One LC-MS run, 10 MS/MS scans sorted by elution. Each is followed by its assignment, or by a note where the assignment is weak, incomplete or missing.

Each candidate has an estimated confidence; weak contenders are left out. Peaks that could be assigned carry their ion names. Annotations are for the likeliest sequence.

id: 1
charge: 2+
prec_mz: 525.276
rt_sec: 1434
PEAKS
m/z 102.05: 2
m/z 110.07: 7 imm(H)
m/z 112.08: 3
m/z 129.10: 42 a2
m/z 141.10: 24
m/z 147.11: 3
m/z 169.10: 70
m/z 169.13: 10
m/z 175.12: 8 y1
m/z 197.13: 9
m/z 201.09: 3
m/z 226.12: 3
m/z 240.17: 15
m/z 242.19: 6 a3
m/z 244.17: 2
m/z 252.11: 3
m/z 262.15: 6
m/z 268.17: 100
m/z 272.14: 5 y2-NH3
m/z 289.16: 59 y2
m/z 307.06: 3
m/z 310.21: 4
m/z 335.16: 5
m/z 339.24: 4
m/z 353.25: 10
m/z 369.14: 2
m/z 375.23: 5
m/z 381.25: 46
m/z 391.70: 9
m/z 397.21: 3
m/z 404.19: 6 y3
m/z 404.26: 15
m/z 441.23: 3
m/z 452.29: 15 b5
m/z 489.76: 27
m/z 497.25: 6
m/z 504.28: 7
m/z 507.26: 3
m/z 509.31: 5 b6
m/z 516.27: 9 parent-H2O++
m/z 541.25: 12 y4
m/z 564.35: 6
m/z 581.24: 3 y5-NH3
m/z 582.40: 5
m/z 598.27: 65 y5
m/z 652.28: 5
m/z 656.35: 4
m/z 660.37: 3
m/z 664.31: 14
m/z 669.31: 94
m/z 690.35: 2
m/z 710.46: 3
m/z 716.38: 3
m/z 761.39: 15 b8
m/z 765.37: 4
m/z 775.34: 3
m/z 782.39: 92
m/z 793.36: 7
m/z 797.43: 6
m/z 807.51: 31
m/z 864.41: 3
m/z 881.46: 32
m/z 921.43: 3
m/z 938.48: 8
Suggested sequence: VGILS[-18.0106]GHDNR
Confidence: 75%
Close rivals: -
Precursor neutral mass: 1048.537 Da

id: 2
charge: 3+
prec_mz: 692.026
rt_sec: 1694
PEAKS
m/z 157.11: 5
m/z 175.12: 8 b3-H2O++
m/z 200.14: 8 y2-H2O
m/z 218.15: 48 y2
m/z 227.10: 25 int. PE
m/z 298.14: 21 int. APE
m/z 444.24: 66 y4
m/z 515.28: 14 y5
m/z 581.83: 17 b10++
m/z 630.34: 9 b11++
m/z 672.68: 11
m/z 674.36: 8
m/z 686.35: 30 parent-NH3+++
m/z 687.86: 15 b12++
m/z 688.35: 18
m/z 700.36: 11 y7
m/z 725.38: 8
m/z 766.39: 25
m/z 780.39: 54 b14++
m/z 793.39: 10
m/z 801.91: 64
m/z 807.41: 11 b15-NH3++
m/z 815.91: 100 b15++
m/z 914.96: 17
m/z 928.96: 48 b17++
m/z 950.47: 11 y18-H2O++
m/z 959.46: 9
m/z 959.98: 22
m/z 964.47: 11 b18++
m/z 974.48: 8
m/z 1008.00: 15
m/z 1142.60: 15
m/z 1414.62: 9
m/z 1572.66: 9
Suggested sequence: RPLRPQVVTDD[-18.0106]DGQAPEAK
Confidence: 35%
Close rivals: -
Precursor neutral mass: 2073.056 Da

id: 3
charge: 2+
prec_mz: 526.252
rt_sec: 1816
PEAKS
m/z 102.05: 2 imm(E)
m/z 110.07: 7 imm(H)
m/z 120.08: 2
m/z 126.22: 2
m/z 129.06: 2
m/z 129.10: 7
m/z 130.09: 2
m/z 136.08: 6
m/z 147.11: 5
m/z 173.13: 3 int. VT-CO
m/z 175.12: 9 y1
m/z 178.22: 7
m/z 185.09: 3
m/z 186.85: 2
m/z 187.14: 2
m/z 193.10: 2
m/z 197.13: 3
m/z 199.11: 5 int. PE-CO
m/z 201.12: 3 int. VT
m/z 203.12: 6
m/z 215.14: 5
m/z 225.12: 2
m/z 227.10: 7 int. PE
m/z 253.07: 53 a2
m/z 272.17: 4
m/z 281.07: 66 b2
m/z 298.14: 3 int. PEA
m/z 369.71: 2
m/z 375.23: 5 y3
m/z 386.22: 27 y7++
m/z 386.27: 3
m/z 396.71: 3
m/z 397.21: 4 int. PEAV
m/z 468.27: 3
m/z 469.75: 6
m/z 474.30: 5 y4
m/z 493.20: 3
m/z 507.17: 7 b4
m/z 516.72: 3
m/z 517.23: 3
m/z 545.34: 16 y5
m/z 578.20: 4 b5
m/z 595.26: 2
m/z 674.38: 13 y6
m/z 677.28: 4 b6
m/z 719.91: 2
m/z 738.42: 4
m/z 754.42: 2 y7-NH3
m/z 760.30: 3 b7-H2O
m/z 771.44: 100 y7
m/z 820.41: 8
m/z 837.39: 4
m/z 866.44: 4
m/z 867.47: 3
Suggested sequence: C[+39.9949]HPEAVTVR
Confidence: 75%
Close rivals: -
Precursor neutral mass: 1050.489 Da

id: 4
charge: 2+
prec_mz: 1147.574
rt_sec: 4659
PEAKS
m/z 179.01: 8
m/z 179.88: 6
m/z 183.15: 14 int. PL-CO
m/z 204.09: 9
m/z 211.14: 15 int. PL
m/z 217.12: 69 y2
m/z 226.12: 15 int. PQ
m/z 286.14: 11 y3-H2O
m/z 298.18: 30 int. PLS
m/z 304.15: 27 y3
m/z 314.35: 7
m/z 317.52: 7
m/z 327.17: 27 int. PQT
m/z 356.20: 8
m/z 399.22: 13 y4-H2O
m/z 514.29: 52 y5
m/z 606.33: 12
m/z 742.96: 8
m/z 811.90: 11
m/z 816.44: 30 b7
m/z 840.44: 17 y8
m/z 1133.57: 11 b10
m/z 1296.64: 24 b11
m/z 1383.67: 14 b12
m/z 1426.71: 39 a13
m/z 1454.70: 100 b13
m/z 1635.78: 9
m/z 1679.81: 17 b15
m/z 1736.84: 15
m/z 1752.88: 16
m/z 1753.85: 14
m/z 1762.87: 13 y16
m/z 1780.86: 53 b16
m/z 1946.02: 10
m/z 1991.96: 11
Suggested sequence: SAPLYQRPGYYSAPQTPLSPT
Confidence: 99%
Close rivals: -
Formula: C105H156N26O32; Cleavages seen: 10 of 20; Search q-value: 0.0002; Protein match: Bestrophin-1 (BEST1, O76090); Residues: 455-475; Precursor neutral mass: 2293.133 Da

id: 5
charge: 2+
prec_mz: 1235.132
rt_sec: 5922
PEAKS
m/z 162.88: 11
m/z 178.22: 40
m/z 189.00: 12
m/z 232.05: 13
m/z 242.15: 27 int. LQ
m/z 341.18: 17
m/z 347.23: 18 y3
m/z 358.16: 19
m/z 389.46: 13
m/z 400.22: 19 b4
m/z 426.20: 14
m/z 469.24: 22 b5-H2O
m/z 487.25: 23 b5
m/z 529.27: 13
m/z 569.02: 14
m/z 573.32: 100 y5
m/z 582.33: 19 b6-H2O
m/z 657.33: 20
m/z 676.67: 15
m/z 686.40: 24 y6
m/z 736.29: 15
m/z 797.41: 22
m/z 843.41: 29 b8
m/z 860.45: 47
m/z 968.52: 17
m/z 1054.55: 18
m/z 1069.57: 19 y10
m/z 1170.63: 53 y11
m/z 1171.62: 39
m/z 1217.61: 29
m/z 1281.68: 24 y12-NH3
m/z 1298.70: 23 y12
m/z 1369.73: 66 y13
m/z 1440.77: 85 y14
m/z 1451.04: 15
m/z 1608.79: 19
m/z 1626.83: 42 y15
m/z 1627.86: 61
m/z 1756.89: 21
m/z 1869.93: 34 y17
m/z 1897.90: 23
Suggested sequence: SALQSINEWAAQTTD[-18.0106]GKLPEVTK
Confidence: 55%
Close rivals: SALQSINEWAAQTT[-18.0106]DGKLPEVTK 25%
The fragments leave the site open.
Precursor neutral mass: 2468.249 Da

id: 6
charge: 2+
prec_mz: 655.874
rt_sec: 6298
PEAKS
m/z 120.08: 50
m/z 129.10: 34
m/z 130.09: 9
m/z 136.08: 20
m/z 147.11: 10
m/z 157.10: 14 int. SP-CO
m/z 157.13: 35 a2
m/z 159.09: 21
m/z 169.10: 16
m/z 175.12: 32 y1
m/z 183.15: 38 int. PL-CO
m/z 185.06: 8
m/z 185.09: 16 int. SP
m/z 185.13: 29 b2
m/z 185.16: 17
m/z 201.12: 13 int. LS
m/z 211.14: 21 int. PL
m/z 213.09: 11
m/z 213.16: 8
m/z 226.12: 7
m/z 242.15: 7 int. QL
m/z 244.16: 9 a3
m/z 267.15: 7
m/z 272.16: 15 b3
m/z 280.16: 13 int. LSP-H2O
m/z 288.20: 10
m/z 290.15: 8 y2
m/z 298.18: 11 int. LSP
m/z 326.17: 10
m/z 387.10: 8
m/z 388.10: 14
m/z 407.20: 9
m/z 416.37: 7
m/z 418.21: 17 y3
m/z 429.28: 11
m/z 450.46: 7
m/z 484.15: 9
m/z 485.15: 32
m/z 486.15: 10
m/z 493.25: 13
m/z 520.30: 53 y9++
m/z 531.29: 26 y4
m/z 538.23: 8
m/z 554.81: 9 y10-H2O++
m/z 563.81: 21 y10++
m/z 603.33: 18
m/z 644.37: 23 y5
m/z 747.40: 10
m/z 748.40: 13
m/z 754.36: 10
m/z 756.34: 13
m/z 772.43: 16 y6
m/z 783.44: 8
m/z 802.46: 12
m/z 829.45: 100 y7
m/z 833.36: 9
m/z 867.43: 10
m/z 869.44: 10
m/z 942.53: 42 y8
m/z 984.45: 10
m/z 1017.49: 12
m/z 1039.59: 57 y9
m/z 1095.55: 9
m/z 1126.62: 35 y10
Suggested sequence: ALSPLGQLLQDR
Confidence: 99%
Close rivals: -
Formula: C57H99N17O18; Cleavages seen: 10 of 11; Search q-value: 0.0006; Protein match: Monocarboxylate transporter 4 (SLC16A3, O15427); Residues: 162-173; Precursor neutral mass: 1309.733 Da

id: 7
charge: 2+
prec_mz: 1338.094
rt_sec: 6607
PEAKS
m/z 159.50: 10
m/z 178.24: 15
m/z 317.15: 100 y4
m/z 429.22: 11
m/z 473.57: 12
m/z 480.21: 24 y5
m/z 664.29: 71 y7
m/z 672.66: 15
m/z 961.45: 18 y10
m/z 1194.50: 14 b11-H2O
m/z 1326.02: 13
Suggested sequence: EAQYNNFSGNSLPEYPTVPSYPGSG
Confidence: 60%
Close rivals: -
Precursor neutral mass: 2674.173 Da

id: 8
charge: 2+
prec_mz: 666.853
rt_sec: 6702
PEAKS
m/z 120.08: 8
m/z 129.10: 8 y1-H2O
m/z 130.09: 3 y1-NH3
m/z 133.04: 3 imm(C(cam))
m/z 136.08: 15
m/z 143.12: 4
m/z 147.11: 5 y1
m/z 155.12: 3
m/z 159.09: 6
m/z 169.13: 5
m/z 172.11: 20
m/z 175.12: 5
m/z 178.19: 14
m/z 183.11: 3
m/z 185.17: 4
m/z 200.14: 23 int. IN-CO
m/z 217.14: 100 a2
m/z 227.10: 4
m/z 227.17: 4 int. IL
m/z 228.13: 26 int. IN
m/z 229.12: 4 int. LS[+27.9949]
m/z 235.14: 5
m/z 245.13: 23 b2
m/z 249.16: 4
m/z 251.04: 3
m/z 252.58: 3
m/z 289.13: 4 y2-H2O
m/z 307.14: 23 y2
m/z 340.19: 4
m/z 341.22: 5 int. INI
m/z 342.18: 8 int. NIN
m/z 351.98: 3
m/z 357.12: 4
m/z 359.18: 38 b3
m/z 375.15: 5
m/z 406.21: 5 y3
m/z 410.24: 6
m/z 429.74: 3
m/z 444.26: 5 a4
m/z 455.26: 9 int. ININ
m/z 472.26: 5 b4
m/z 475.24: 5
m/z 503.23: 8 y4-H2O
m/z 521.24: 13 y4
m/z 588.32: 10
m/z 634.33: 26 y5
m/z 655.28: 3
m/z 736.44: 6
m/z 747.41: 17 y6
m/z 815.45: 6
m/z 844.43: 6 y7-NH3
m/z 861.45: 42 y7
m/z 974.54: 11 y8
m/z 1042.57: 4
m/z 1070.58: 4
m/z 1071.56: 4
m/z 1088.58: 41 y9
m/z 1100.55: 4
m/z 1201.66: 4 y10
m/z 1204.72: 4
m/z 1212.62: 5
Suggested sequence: MININILS[+27.9949]VC[+57.0215]K
Confidence: 90%
Close rivals: -
Formula: C57H101N15O17S2; Cleavages seen: 10 of 10; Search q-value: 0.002; Protein match: Very-long-chain 3-oxoacyl-CoA reductase (HSD17B12, Q53GQ0); Residues: 157-167; Precursor neutral mass: 1331.691 Da

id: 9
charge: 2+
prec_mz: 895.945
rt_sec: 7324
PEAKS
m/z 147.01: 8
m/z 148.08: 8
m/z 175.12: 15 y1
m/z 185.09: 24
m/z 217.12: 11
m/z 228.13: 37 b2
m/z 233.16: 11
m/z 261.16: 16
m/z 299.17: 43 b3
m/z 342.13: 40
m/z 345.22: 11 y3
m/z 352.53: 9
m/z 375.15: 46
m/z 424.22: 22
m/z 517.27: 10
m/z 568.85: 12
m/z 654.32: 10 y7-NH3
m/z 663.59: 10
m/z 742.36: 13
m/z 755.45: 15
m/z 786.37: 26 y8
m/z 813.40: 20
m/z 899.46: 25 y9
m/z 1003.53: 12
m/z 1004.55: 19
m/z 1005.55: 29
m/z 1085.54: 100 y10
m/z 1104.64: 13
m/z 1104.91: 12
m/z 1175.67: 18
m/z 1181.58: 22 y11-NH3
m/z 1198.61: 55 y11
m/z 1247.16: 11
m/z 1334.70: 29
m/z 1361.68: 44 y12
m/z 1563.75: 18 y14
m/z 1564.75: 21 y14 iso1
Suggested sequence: VQAMYIWIDGT[-18.0106]GEGLR
Confidence: 40%
Close rivals: VQAMYIWID[-18.0106]GTGEGLR 30%; VQAMYIWIDGTGE[-18.0106]GLR 10%
The fragments leave the site open.
Protein match: Glutamine synthetase (GLUL, P15104); Residues: 26-41; Precursor neutral mass: 1789.875 Da

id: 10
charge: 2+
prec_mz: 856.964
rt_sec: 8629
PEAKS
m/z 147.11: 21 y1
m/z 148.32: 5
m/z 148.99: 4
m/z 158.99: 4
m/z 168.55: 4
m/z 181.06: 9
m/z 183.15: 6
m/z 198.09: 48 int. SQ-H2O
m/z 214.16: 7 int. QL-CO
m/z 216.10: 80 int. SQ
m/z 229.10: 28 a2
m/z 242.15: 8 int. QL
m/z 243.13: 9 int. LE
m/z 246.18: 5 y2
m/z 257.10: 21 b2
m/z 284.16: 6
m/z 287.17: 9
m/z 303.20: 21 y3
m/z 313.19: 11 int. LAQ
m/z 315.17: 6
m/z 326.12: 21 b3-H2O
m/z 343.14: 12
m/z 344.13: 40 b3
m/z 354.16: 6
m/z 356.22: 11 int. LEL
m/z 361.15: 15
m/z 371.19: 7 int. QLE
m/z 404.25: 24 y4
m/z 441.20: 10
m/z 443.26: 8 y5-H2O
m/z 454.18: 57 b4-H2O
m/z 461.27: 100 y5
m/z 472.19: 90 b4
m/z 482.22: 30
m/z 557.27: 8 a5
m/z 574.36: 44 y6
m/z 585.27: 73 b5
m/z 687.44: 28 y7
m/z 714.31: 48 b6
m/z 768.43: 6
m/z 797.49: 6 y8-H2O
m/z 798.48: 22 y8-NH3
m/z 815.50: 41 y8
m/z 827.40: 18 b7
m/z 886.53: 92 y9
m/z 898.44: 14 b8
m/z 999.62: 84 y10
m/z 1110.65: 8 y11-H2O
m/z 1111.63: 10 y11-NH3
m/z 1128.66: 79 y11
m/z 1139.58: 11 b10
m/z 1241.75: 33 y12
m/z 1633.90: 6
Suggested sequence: C[+39.9949]ISQLELAQLIGTGVK
Confidence: 75%
Close rivals: -
Precursor neutral mass: 1711.913 Da

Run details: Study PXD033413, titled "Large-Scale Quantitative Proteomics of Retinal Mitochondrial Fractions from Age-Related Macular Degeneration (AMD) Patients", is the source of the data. In terms of species, the sample is from Homo sapiens. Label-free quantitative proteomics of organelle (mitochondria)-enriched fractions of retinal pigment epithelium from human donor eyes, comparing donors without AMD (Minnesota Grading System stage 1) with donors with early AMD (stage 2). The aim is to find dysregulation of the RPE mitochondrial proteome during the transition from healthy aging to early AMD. Sample details: material: retinal pigment epithelium, organelle-enriched fraction; clinical group: early AMD (Minnesota Grading System stage 2). Digestion was done with trypsin. Instrument = Orbitrap Fusion Lumos.